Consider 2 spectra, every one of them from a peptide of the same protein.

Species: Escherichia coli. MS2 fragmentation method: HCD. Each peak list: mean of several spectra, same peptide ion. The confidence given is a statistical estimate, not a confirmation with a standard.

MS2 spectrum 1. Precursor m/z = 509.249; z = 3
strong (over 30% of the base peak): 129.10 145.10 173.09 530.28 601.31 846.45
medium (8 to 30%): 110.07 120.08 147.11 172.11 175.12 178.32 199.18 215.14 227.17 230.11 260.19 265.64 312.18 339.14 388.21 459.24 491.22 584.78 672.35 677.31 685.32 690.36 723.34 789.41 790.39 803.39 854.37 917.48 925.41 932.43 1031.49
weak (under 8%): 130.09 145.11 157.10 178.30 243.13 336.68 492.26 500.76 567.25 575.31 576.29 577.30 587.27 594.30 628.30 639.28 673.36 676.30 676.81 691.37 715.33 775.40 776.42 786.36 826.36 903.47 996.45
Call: GVNSHVEMAAAFHR
Probability: 99%
Not ruled out: -
Ion assignments: H immonium 110.07, F immonium 120.08, a2 129.10, b2 157.10, y1 175.12, y4(2+) 265.64, y2 312.18, y6(2+) 336.68, internal-NSH 339.14, y3 459.24, y4 530.28, b6-18 576.29, y10(2+) 584.78, b6 594.30, y5 601.31, y11(2+) 628.30, y6 672.35, y6+i 673.36, b13(2+) 676.30, y12-17(2+) 676.81, y12(2+) 685.32, b7 723.34, y7-17 786.36, y7 803.39, b8 854.37, b9 925.41, y8 932.43, b10 996.45, y9 1031.49

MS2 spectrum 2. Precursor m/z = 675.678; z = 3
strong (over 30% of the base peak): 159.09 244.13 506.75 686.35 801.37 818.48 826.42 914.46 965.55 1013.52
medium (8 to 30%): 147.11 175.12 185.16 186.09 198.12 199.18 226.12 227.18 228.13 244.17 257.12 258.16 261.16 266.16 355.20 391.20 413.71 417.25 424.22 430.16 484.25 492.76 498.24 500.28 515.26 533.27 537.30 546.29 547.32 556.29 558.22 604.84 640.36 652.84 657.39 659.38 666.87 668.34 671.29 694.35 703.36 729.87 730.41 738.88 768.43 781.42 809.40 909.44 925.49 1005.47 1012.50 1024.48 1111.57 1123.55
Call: HKIFNADWVIDGEQQPK
Probability: 99%
Not ruled out: -
Ion assignments: y1 147.11, W immonium 159.09, internal-NA 186.09, internal-QP-28 198.12, internal-QP 226.12, y2 244.17, internal-QQ 257.12, internal-IF 261.16, b2 266.16, y3-17 355.20, b7(2+) 413.71, internal-DGEQ 430.16, b8-17(2+) 498.24, y4 500.28, b8(2+) 506.75, b9(2+) 556.29, b5 640.36, y6-18 668.34, y6 686.35, y7 801.37, b7 826.42, y8 914.46, b8 1012.50, y9 1013.52, b9 1111.57

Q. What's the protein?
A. Phosphoribosylformylglycinamidine synthase (purL, P15254).

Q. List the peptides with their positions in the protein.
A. HKIFNADWVIDGEQQPK (219-235), GVNSHVEMAAAFHR (1049-1062).

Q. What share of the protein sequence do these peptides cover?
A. A total of 31 of 1295 residues (2%).